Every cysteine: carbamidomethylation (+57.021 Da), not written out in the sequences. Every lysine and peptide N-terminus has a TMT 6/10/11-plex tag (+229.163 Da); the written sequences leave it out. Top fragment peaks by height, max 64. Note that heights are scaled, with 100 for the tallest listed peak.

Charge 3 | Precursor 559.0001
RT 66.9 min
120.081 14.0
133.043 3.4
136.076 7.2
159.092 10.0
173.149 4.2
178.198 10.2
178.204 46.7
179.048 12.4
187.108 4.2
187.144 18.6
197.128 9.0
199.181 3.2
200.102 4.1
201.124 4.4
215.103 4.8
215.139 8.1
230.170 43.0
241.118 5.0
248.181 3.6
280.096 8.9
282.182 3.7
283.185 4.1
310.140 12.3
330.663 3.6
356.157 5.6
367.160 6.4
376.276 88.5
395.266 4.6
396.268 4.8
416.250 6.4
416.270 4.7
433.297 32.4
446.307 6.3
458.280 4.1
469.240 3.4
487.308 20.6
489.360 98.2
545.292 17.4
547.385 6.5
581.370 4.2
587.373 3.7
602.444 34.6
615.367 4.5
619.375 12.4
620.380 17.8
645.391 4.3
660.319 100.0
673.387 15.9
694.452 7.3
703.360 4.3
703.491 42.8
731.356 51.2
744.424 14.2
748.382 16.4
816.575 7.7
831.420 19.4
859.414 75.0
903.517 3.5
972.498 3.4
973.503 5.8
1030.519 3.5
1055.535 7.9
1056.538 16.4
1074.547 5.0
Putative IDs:
* WEDAQITLLK [firm]
Modified residues: only the fixed ones
Formula: C72[13C]8H129N15[15N]2O21
Calculated mass: 1673.9758 Da
Matched intensity: 62%
Bond coverage: 9 of 9
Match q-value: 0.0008
Species: Mus musculus
Neutral mass: 1673.978 Da
Residues the ladder does not order: none
Ion assignments:
120.081 14.0 = unassigned
133.043 3.4 = unassigned
136.076 7.2 = unassigned
159.092 10.0 = immonium W
173.149 4.2 = unassigned
178.198 10.2 = unassigned
178.204 46.7 = unassigned
179.048 12.4 = unassigned
187.108 4.2 = unassigned
187.144 18.6 = internal IT-CO
197.128 9.0 = internal IT-H2O
199.181 3.2 = unassigned
200.102 4.1 = internal AQ
201.124 4.4 = unassigned
215.103 4.8 = unassigned
215.139 8.1 = internal IT
230.170 43.0 = whole tag
241.118 5.0 = unassigned
248.181 3.6 = unassigned
280.096 8.9 = unassigned
282.182 3.7 = unassigned
283.185 4.1 = unassigned
310.140 12.3 = unassigned
330.663 3.6 = unassigned
356.157 5.6 = unassigned
367.160 6.4 = unassigned
376.276 88.5 = y1
395.266 4.6 = unassigned
396.268 4.8 = unassigned
416.250 6.4 = b1
416.270 4.7 = unassigned
433.297 32.4 = unassigned
446.307 6.3 = unassigned
458.280 4.1 = unassigned
469.240 3.4 = unassigned
487.308 20.6 = unassigned
489.360 98.2 = y2
545.292 17.4 = b2
547.385 6.5 = unassigned
581.370 4.2 = unassigned
587.373 3.7 = unassigned
602.444 34.6 = y3
615.367 4.5 = unassigned
619.375 12.4 = unassigned
620.380 17.8 = unassigned
645.391 4.3 = unassigned
660.319 100.0 = b3
673.387 15.9 = unassigned
694.452 7.3 = unassigned
703.360 4.3 = a4
703.491 42.8 = y4
731.356 51.2 = b4
744.424 14.2 = unassigned
748.382 16.4 = unassigned
816.575 7.7 = y5
831.420 19.4 = a5
859.414 75.0 = b5
903.517 3.5 = unassigned
972.498 3.4 = b6
973.503 5.8 = unassigned
1030.519 3.5 = unassigned
1055.535 7.9 = b7-H2O
1056.538 16.4 = unassigned
1074.547 5.0 = unassigned

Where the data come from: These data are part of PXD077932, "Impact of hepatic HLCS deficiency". Species sampled: Mus musculus. Experimental condition: run type: fraction series; material: liver; genotype: Hlcs floxed; time: 24 h fasted; tmt mix: eGFP-injected control and iCre-injected Hlcs liver knockout; fraction: 8. Proteins were proteolysed with trypsin. Mass spectrometer Orbitrap Fusion Lumos, fragmentation HCD.